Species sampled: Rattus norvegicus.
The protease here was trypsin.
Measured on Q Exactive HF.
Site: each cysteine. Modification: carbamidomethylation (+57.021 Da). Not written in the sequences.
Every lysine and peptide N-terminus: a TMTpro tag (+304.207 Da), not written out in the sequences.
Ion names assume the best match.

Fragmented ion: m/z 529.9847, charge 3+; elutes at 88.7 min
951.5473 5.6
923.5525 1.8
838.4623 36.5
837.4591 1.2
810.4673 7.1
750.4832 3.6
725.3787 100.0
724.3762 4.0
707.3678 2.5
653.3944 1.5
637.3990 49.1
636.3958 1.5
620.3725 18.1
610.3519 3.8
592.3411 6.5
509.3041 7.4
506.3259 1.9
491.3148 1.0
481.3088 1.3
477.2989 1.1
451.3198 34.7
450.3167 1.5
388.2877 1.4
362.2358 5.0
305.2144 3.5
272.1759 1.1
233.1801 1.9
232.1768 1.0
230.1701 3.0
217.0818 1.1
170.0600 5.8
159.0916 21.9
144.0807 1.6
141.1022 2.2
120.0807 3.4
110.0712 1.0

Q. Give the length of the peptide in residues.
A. 8 residues.

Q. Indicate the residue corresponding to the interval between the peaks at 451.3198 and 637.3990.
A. The gap amounts to 186.0792; the matching residue is tryptophan (W) at residue mass 186.0793.

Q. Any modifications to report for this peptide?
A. Modifications to report: none.

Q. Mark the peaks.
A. {"451.3198": "y1", "637.3990": "y2", "750.4832": "y3", "362.2358": "b1", "509.3041": "b2", "610.3519": "b3", "725.3787": "b4", "838.4623": "b5", "951.5473": "b6", "620.3725": "y2-17", "592.3411": "b3-18", "707.3678": "b4-18", "481.3088": "a2", "810.4673": "a5", "923.5525": "a6", "217.0818": "int TD", "120.0807": "imm. F", "159.0916": "imm. W", "305.2144": "intact tag"}

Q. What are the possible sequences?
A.
1. GFTDLIWK	very high

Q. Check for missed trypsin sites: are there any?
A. Zero.